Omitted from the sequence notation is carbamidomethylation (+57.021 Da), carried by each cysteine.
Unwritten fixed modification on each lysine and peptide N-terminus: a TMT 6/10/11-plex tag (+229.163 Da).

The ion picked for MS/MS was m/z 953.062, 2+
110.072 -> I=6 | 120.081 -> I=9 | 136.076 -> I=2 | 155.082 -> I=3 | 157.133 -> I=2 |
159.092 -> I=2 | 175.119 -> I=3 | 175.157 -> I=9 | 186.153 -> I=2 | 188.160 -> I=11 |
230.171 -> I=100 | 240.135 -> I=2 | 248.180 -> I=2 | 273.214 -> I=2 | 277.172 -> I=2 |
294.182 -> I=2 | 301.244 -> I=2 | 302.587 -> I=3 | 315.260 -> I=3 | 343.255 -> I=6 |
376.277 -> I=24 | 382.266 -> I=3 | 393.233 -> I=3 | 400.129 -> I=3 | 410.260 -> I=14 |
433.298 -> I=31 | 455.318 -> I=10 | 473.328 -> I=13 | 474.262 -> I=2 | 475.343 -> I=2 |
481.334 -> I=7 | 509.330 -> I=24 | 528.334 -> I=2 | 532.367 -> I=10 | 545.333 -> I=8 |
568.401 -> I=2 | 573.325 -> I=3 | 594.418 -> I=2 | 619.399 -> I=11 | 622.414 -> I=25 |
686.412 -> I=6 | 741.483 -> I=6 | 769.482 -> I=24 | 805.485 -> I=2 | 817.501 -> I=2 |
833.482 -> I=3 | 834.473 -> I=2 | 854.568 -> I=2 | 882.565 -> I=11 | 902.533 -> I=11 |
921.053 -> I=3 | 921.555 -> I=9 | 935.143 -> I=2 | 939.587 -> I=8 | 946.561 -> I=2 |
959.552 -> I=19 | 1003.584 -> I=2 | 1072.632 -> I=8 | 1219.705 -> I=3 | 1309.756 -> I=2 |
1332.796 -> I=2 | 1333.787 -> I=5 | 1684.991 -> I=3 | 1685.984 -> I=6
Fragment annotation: {"y1": 376.277, "y2": 433.298, "y3": 532.367, "y4": 619.399, "y5": 805.485, "y6": 902.533, "y7": 959.552, "y8": 1072.632, "y9": 1219.705, "y10": 1332.796, "b2": 474.262, "b3": 573.325, "b4": 686.412, "b5": 833.482, "b6": 946.561, "b7": 1003.584, "b2-CH4SO": 410.260, "b3-CH4SO": 509.330, "b4-CH4SO": 622.414, "b5-CH4SO": 769.482, "b6-CH4SO": 882.565, "b7-CH4SO": 939.587, "b10-CH4SO": 1309.756, "a3": 545.333, "imm. F": 120.081, "imm. W": 159.092, "intact tag": 230.171}
Call: PM(ox)VLFLGPWSVGK (very likely, 85%); alternatively P(ox)MVLFLGPWSVGK (long shot, 15%)
The doubt is over which residue is modified.
PTMs: oxidation on M2
Calculated mass: 1904.1000 Da
Bond coverage: 11 of 12
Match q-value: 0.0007
Protein match: Sarcalumenin (Srl, Q7TQ48)
Organism: Mus musculus
Precursor neutral mass: 1904.109 Da
Residues the ladder does not order: P1-M2

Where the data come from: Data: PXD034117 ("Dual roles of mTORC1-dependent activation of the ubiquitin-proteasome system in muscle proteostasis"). The material is from Mus musculus. Digest: trypsin. Data acquired on Q Exactive HF.